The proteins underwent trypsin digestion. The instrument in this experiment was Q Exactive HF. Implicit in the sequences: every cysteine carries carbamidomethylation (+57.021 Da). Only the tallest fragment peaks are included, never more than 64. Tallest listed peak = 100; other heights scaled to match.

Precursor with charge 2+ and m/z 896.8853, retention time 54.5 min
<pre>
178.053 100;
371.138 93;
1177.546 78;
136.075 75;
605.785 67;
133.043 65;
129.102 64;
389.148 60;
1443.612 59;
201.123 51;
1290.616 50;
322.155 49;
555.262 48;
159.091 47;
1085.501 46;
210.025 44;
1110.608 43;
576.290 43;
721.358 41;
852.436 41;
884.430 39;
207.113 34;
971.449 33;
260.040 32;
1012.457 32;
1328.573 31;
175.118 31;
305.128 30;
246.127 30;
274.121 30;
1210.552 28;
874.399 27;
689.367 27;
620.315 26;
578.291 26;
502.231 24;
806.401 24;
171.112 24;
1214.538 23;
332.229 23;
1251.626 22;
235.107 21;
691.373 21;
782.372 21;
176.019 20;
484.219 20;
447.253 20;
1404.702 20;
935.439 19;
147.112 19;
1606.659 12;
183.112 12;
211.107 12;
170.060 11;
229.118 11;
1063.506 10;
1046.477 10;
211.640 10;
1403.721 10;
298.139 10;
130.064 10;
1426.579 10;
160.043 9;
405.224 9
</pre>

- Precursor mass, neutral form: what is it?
  The expression (m/z − 1.00728) × 2 evaluates to 1791.756 Da.

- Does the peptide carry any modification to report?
  No, none.

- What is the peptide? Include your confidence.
  WYDNENSYTSQMVR
Estimated confidence: near certain

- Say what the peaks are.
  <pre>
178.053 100 unknown;
371.138 93 unknown;
1177.546 78 unknown;
136.075 75 imm(Y);
605.785 67 unknown;
133.043 65 unknown;
129.102 64 unknown;
389.148 60 unknown;
1443.612 59 y12;
201.123 51 unknown;
1290.616 50 unknown;
322.155 49 a2;
555.262 48 unknown;
159.091 47 imm(W);
1085.501 46 y9;
210.025 44 unknown;
1110.608 43 unknown;
576.290 43 unknown;
721.358 41 y6;
852.436 41 unknown;
884.430 39 y7;
207.113 34 unknown;
971.449 33 y8;
260.040 32 unknown;
1012.457 32 unknown;
1328.573 31 y11;
175.118 31 y1;
305.128 30 unknown;
246.127 30 unknown;
274.121 30 unknown;
1210.552 28 unknown;
874.399 27 unknown;
689.367 27 unknown;
620.315 26 y5;
578.291 26 unknown;
502.231 24 unknown;
806.401 24 unknown;
171.112 24 unknown;
1214.538 23 y10;
332.229 23 unknown;
1251.626 22 unknown;
235.107 21 unknown;
691.373 21 unknown;
782.372 21 unknown;
176.019 20 unknown;
484.219 20 unknown;
447.253 20 unknown;
1404.702 20 unknown;
935.439 19 unknown;
147.112 19 unknown;
1606.659 12 y13;
183.112 12 unknown;
211.107 12 unknown;
170.060 11 unknown;
229.118 11 unknown;
1063.506 10 unknown;
1046.477 10 unknown;
211.640 10 unknown;
1403.721 10 unknown;
298.139 10 unknown;
130.064 10 unknown;
1426.579 10 y12-NH3;
160.043 9 unknown;
405.224 9 y3
</pre>

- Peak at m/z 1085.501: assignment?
  The identity of the m/z 1085.501 peak is y9: the last 9 residues (NSYTSQMVR), charge 1+.

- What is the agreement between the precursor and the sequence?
  Theoretical m/z = 896.8834, thus error = +2.1 ppm.